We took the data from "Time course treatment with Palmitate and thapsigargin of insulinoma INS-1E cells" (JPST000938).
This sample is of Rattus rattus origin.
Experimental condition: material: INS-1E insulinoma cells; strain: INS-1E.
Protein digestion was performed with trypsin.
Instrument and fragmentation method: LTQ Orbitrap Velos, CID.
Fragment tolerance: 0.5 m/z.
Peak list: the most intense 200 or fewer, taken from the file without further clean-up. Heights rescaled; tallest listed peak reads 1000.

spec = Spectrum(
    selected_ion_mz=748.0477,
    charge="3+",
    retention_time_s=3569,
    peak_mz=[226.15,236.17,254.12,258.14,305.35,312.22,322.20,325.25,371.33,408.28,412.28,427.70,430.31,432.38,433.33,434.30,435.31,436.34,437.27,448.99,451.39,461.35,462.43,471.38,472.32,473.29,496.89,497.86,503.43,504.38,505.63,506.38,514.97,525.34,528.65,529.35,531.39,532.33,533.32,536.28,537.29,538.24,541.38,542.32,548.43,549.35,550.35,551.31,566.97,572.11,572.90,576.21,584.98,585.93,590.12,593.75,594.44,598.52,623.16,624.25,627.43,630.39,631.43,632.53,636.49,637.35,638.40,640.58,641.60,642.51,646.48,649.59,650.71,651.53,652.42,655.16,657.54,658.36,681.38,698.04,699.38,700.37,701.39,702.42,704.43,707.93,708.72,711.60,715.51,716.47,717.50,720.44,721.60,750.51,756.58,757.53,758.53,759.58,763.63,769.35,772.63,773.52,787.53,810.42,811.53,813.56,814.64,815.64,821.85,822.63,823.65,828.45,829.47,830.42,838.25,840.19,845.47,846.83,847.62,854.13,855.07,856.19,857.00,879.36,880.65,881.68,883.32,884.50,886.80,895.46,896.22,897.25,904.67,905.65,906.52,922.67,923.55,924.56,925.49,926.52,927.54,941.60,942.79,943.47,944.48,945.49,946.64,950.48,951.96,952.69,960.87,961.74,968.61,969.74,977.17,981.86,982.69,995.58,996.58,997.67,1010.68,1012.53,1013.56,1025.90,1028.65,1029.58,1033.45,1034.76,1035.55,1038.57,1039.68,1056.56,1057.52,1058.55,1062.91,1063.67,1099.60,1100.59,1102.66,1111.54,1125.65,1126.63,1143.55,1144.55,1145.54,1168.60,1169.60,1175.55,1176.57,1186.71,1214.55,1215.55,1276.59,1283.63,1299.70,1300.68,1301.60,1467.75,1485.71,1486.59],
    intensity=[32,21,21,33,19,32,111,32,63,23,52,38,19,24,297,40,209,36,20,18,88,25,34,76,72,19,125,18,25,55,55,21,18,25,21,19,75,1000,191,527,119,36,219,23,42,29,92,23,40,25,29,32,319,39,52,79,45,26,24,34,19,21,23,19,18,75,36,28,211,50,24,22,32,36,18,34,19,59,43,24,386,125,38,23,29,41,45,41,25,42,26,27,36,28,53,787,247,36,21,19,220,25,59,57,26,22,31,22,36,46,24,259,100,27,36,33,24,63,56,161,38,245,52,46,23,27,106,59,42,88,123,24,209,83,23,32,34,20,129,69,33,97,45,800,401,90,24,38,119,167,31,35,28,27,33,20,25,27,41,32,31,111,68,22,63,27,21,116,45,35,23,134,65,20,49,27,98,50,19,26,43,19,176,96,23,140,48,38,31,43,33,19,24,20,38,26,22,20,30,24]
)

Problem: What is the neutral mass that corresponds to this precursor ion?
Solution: 2241.121 Da, from (m/z − 1.00728) × 3.

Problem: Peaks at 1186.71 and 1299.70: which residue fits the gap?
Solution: The residue mass of leucine or isoleucine (L/I) is 113.08, which matches the gap of 112.99.

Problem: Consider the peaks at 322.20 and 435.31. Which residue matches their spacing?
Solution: Observed difference: 113.11. Matching residue: leucine or isoleucine (L/I). Residue mass: 113.08.

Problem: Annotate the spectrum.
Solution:
- 322.20: y2
- 435.31: y3
- 536.28: y4
- 699.38: y5
- 828.45: y6
- 943.47: y7
- 1056.56: y8
- 1143.55: y9
- 1214.55: y10
- 1485.71: y13
- 856.19: y15++
- 433.33: b1
- 532.33: b2
- 757.53: b4
- 941.60: b6
- 1028.65: b7
- 1099.60: b8
- 550.35: b8++
- 1186.71: b9
- 1299.70: b10
- 772.63: b12++
- 854.13: b13++
- 904.67: b14++
- 1034.76: b16++
- 925.49: y7-H2O
- 541.38: b8-H2O++
- 584.98: b9-H2O++
- 641.60: b10-H2O++
- 895.46: b14-H2O++
- 951.96: b15-H2O++
- 504.38: a2
- 434.30: b1 M+1
- 436.34: y3 M+1
- 533.32: b2 M+1
- 537.29: y4 M+1
- 700.37: y5 M+1
- 758.53: b4 M+1
- 829.47: y6 M+1
- 926.52: y7-H2O M+1
- 942.79: b6 M+1
- 944.48: y7 M+1
- 1029.58: b7 M+1
- 1057.52: y8 M+1
- 1100.59: b8 M+1
- 1144.55: y9 M+1
- 1215.55: y10 M+1
- 1300.68: b10 M+1
- 1486.59: y13 M+1

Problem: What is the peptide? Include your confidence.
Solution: (+304.21)-QVPQPSSASLDEYTLM(+15.99)R
Conf.: 99%

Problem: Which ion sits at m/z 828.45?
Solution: The peak at m/z 828.45 comes from y6, that is, the last 6 residues (EYTLMR), charge 1+.

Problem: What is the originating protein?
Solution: Insulin receptor substrate 2 (Irs2, F1MAL5, Rattus norvegicus), residues 583 to 599 (not unique: other genes encoding it, 1).